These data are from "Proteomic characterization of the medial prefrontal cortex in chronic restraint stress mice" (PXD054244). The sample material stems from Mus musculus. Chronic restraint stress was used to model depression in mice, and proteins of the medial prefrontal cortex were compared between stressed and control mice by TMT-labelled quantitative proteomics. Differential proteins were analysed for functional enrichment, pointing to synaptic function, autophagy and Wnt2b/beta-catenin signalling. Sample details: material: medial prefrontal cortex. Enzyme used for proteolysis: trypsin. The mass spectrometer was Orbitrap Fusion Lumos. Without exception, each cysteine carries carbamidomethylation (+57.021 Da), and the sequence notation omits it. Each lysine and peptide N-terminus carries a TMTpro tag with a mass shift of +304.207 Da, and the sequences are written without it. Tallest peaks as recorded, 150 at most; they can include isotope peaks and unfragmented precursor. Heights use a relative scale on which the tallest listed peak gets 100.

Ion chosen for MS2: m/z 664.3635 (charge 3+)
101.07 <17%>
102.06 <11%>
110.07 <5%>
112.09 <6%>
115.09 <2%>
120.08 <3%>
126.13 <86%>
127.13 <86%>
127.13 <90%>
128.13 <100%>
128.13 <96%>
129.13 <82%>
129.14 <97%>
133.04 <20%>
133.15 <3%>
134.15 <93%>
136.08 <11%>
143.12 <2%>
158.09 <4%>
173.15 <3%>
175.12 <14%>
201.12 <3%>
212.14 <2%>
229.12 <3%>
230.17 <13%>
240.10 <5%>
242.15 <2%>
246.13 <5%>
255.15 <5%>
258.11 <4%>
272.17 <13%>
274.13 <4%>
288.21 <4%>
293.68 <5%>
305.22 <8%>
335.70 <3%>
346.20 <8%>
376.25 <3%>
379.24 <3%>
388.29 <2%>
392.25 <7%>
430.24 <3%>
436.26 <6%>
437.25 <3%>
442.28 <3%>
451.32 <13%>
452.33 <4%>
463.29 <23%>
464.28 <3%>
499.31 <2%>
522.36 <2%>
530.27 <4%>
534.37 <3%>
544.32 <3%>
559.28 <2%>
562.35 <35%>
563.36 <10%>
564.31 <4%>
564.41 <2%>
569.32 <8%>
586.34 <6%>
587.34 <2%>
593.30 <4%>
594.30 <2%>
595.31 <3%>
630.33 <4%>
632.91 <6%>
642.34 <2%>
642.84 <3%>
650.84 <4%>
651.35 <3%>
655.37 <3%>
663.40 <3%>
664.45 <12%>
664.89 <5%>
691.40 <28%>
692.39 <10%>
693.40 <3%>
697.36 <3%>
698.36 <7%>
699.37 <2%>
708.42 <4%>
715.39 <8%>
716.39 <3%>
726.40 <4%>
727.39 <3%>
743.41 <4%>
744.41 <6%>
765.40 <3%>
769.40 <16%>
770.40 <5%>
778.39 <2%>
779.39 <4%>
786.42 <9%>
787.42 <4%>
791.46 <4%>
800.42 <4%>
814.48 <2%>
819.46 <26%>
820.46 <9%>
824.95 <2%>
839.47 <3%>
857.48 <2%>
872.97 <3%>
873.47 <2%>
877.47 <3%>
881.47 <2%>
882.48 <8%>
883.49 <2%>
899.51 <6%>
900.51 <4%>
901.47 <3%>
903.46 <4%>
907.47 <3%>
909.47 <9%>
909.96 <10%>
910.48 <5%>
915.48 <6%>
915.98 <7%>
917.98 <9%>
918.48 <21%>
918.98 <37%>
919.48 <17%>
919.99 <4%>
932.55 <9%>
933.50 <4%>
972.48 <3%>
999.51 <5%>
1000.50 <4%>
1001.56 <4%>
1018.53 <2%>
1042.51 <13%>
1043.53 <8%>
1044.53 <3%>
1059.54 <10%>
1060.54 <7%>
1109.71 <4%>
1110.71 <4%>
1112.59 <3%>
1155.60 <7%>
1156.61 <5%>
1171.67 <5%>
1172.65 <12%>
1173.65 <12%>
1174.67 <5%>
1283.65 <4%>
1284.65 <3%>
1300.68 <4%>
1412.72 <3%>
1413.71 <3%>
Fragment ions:
* 175.12 = y1
* 272.17 = y2
* 499.31 = y4
* 586.34 = y5
* 293.68 = y5²⁺
* 715.39 = y6
* 786.42 = y7
* 899.51 = y8
* 1059.54 = y9
* 530.27 = y9²⁺
* 1300.68 = y11
* 650.84 = y11²⁺
* 800.42 = y14²⁺
* 392.25 = b1
* 463.29 = b2
* 562.35 = b3
* 691.40 = b4
* 819.46 = b5
* 932.55 = b6
* 158.09 = y1-NH3
* 255.15 = y2-NH3
* 569.32 = y5-NH3
* 698.36 = y6-NH3
* 769.40 = y7-NH3
* 882.48 = y8-NH3
* 1042.51 = y9-NH3
* 1155.60 = y10-NH3
* 1283.65 = y11-NH3
* 642.34 = y11-NH3²⁺
* 534.37 = a3
* 663.40 = a4
* 791.46 = a5
* 201.12 = VE-CO internal
* 229.12 = VE internal
* 240.10 = EQ-H2O internal
* 242.15 = QL internal
* 246.13 = LC-CO internal
* 258.11 = EQ internal
* 274.13 = LC internal
* 101.07 = imm Q
* 102.06 = imm E
* 112.09 = imm R-NH3
* 133.04 = imm C(cam)
* 305.22 = whole tag
* 126.13 = reporter
* 127.13 = reporter
* 127.13 = reporter
* 128.13 = reporter
* 128.13 = reporter
* 129.13 = reporter
* 129.14 = reporter
* 133.15 = reporter
* 134.15 = reporter
* 563.36 = b3 isotope
* 642.84 = y11-NH3²⁺ isotope
* 651.35 = y11²⁺ isotope
* 699.37 = y6-NH3 isotope
* 716.39 = y6 isotope
* 770.40 = y7-NH3 isotope
* 787.42 = y7 isotope
* 820.46 = b5 isotope
* 883.49 = y8-NH3 isotope
* 900.51 = y8 isotope
* 1060.54 = y9 isotope
* 1156.61 = y10-NH3 isotope
* 1284.65 = y11-NH3 isotope
Suggested sequence: SAVEQLCLAESARPR 0.99
Modifications: only the fixed ones
Chemical formula: C77[13C]7H144N24[15N]2O27S
Monoisotopic mass: 1990.0590 Da
Precursor mass error: +4.8 ppm
Bonds covered: 13 of 14
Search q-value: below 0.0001
Precursor neutral mass: 1990.069 Da
Stretches of unproven order: A12-R13